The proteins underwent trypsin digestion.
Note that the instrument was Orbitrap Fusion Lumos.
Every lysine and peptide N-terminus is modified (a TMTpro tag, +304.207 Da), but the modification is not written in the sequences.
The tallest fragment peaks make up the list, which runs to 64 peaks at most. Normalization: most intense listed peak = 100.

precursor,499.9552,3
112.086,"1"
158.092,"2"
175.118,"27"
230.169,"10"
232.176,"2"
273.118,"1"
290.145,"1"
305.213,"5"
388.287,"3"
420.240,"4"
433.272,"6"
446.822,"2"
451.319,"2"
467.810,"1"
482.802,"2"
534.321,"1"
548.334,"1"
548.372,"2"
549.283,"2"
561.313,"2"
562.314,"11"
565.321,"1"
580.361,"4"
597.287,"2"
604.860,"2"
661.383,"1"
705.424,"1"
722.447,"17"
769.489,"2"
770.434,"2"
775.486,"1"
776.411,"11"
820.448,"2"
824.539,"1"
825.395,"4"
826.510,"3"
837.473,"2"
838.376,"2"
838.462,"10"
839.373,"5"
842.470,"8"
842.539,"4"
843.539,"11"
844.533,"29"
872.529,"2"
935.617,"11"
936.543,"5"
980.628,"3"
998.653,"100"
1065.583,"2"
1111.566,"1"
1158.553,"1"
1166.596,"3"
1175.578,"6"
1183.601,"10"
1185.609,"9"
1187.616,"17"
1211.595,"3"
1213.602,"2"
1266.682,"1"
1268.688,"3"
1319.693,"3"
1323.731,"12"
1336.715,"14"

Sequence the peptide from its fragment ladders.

A precursor at m/z 499.9552 with charge 3+ means a neutral mass of 1496.844 Da.

The y ladder begins at 19.018 (water plus a proton) and is read from the C-terminus:
y1 175.118: +156.100 = R
y2 290.145: +115.027 = D
y3 722.447: +432.302 = K(+304.21)
y4 837.473: +115.026 = D
y5 936.543: +99.070 = V
y6 1065.583: +129.040 = E
What remains between the final y ion and the whole peptide (MH+)? 432.27 = Q with the terminal +304.21

b series, N-terminal end first, starting from the mass of a proton (1.007):
b1 433.272: +432.265 = Q with the terminal +304.21
b2 562.314: +129.042 = E
b3 661.383: +99.069 = V
b4 776.411: +115.028 = D
b6 1323.731: +547.320 = maybe D + K(+304.21); order not shown
Subtract the last b ion from the whole peptide (MH+, less water): 156.11 = R

The match is QEVDKDR (calculated mass 1496.844 Da).

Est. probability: 0.99
Peaks accounted for:
  175.118 y1
  290.145 y2
  722.447 y3
  837.473 y4
  936.543 y5
  1065.583 y6
  433.272 b1
  562.314 b2
  661.383 b3
  776.411 b4
  604.860 b5^2+
  1323.731 b6
  158.092 y1-NH3
  273.118 y2-NH3
  705.424 y3-NH3
  820.448 y4-NH3
  534.321 a2
  112.086 imm(R-NH3)
  305.213 whole tag